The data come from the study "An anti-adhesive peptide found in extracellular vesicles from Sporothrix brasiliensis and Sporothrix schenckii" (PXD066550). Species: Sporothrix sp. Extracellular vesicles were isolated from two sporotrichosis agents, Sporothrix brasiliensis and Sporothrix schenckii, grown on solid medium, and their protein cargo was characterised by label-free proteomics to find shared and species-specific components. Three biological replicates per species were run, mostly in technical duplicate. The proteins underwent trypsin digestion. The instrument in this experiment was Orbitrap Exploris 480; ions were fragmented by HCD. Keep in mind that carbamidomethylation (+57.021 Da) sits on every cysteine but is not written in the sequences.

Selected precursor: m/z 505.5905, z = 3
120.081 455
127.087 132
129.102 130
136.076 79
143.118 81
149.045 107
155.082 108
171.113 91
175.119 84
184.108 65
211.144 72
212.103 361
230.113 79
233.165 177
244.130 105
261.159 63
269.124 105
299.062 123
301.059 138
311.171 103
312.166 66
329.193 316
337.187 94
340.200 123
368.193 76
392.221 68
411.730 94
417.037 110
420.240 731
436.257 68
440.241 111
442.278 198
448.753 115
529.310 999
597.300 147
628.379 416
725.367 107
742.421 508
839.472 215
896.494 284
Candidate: FILTDEAGAPESHK
Conf.: 60%
Close rivals: none
Neutral mass: 1513.750 Da
What each peak is:
120.081 455 Imm-F
127.087 132 unassigned
129.102 130 y1-H2O
136.076 79 unassigned
143.118 81 unassigned
149.045 107 unassigned
155.082 108 unassigned
171.113 91 unassigned
175.119 84 unassigned
184.108 65 unassigned
211.144 72 unassigned
212.103 361 unassigned
230.113 79 unassigned
233.165 177 a2
244.130 105 unassigned
261.159 63 b2
269.124 105 unassigned
299.062 123 unassigned
301.059 138 unassigned
311.171 103 unassigned
312.166 66 unassigned
329.193 316 unassigned
337.187 94 unassigned
340.200 123 unassigned
368.193 76 unassigned
392.221 68 unassigned
411.730 94 unassigned
417.037 110 unassigned
420.240 731 unassigned
436.257 68 unassigned
440.241 111 unassigned
442.278 198 unassigned
448.753 115 unassigned
529.310 999 unassigned
597.300 147 y5
628.379 416 unassigned
725.367 107 y7
742.421 508 unassigned
839.472 215 unassigned
896.494 284 unassigned
Likely also present: LGPNVSIGPR [z=2] - 171.11: b2; 175.12: y1; 329.19: y3; 442.28: y4; 529.31: y5; 628.38: y6; 742.42: y7; 839.47: y8; 896.49: y9